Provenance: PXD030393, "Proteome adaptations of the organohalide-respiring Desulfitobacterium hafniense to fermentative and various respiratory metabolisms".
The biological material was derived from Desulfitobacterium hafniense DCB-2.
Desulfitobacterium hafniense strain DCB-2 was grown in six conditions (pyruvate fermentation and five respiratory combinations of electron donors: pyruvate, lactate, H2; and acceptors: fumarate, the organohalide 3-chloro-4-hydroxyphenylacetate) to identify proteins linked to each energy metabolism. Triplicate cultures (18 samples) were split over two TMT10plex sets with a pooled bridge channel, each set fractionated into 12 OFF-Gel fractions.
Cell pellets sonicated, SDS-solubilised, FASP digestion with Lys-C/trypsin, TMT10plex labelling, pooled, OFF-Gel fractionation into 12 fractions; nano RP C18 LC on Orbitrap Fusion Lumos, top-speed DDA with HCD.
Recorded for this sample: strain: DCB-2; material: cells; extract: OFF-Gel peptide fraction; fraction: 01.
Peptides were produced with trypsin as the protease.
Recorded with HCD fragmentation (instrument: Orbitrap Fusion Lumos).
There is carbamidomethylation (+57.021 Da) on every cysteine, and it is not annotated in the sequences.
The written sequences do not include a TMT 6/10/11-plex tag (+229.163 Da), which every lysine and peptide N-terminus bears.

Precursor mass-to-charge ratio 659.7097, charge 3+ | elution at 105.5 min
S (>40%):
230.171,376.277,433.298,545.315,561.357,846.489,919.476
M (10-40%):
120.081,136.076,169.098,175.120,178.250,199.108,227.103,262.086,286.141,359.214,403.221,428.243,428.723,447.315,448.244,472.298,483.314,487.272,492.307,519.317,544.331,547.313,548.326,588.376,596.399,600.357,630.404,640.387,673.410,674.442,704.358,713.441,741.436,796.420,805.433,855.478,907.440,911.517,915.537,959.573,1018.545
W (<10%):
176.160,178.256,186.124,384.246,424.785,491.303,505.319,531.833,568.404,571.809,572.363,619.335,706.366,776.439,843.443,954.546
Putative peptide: VSEIM[+15.9949]NVIGDIQGK
Confidence: confident
Alternative assignments: nothing close
PTMs: oxidation on M5
Chemical formula: C80[13C]8H151N19[15N]2O27S
Calculated monoisotopic mass: 1976.1018 Da
Mass error: +2.8 ppm
Explained intensity: 51%
Backbone bonds with an ion: 9 of 13
From protein: Ribose-phosphate pyrophosphokinase (prs, B8FY56)
Taxon: Desulfitobacterium hafniense
Observed mass: 1976.107 Da
Peptide ends: one end was not made by the enzyme
Peaks accounted for: 230.171: tag ion; 286.141: internal IGD; 376.277: y1; 433.298: y2; 544.331: y3-NH3; 545.315: b3; 561.357: y3; 640.387: b4-H2O; 674.442: y4; 741.436: b5-CH4SO; 805.433: b5; 846.489: y6; 855.478: b6-CH4SO; 919.476: b6; 954.546: b7-CH4SO; 959.573: y7; 1018.545: b7